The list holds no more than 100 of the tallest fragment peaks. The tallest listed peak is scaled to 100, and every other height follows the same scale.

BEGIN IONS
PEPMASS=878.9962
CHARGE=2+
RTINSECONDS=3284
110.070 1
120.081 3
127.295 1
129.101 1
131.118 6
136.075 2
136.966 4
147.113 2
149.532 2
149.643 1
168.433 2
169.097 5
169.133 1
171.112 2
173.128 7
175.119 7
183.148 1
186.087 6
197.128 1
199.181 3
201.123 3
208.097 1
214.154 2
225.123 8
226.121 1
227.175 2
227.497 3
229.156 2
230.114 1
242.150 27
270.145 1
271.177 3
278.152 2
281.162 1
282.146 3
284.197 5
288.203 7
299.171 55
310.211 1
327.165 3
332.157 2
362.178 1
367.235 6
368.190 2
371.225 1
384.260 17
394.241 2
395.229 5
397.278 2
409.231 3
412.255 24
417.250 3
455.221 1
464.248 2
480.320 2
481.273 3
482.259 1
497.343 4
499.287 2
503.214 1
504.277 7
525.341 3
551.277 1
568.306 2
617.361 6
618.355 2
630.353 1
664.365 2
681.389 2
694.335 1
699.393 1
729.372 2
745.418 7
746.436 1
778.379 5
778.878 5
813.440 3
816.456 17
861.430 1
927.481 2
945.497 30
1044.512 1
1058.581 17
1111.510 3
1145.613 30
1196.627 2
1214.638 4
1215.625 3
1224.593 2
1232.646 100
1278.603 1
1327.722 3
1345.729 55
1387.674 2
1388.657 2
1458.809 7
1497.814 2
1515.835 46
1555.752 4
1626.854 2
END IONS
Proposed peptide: LQGLISSIEAQLSELR
Chance of being right: 0.50
Runners-up: IQGLISSIEAQLSELR - 0.50
I/L variants: identical fragment masses.
Neutral mass: 1755.978 Da
Peak labels, taking the likeliest candidate: 171.112 is internal GL; 173.128 is internal IS-28; 175.119 is y1; 186.087 is internal QG; 199.181 is internal LI-28; 201.123 is internal IS; 214.154 is a2; 225.123 is b2-17; 227.175 is internal LI; 242.150 is b2; 271.177 is a3; 281.162 is b3-18; 282.146 is b3-17; 284.197 is internal GLI; 288.203 is y2; 299.171 is b3; 371.225 is internal GLIS; 384.260 is a4; 394.241 is b4-18; 395.229 is b4-17; 412.255 is b4; 417.250 is y3; 464.248 is y8-18^2; 497.343 is a5; 504.277 is y4; 525.341 is b5; 617.361 is y5; 664.365 is y12-18^2; 681.389 is b7-18; 745.418 is y6; 813.440 is y15-18^2; 816.456 is y7; 927.481 is y8-18; 945.497 is y8; 1058.581 is y9; 1145.613 is y10; 1214.638 is y11-18; 1215.625 is y11-17; 1232.646 is y11; 1327.722 is y12-18; 1345.729 is y12; 1458.809 is y13; 1497.814 is y14-18; 1515.835 is y14; 1626.854 is y15-17

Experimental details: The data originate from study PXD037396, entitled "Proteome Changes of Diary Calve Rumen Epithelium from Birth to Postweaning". The sample derives from Bos taurus. Sample conditions: strain: Holstein; material: rumen epithelium. Peptides were produced with trypsin as the protease. Instrument = Q Exactive HF; fragmentation = HCD.